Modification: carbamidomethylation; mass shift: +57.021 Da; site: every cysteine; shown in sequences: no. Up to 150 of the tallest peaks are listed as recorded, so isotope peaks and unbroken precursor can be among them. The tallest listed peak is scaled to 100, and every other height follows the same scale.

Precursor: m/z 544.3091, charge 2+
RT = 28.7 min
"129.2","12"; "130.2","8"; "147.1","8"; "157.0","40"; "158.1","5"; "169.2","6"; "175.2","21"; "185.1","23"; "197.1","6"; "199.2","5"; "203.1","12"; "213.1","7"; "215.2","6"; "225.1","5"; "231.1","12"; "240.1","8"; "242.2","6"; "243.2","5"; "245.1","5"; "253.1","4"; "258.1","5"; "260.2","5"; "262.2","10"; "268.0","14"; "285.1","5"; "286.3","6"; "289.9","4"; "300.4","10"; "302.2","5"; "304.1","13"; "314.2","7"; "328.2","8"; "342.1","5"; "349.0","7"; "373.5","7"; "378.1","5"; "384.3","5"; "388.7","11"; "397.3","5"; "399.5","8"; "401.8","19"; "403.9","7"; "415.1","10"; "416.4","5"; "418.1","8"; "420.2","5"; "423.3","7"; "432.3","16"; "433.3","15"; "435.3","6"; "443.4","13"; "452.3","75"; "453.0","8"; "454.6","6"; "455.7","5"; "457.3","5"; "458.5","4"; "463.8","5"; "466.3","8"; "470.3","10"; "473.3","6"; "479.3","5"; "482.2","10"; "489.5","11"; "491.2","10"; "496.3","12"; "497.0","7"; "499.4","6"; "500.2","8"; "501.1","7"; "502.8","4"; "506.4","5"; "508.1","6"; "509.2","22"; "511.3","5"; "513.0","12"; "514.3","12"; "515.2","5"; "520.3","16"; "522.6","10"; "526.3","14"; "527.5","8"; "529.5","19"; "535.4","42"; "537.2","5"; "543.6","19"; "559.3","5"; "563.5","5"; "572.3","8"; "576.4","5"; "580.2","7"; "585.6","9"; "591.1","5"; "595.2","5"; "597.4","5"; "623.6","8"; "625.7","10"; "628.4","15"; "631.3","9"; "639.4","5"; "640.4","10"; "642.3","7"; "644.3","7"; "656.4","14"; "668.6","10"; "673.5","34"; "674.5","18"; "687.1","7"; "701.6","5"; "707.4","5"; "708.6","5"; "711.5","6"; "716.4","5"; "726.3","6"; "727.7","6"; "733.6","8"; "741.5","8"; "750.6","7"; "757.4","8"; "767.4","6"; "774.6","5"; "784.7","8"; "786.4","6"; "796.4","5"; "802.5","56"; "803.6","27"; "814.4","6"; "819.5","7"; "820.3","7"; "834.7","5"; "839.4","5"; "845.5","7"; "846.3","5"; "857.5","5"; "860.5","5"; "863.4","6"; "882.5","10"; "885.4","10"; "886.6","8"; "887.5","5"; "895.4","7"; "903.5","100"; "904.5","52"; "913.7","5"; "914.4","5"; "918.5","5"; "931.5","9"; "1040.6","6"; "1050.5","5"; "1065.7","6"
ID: ALTEQLKER
Estimated probability: 99%
Mods: none
Theoretical neutral mass: 1086.6033 Da
Intensity explained: 38%
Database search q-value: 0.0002
Interpreted peaks: 157.0 a2 or y1-H2O, 175.2 y1, 185.1 b2, 304.1 y2, 397.3 b4-H2O, 401.8 y6²⁺, 432.3 y3, 452.3 y7²⁺, 526.3 b5-NH3, 535.4 precursor-H2O²⁺, 628.4 a6, 639.4 b6-NH3, 656.4 b6, 673.5 y5, 674.5 y5 iso1, 802.5 y6, 803.6 y6 iso1, 903.5 y7, 904.5 y7 iso1

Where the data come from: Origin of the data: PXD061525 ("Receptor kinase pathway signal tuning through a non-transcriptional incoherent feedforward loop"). Species: Arabidopsis thaliana. Sample conditions: treatment: CLE45 peptide; material: roots; dose: 20 nM; time: 3 h treatment; extract: anti-GFP immunoprecipitate, gel lane 15-250 kDa. The protease used was trypsin. Measurements were performed with Orbitrap Fusion as the instrument. Expect fragment mass errors of up to 0.5 m/z.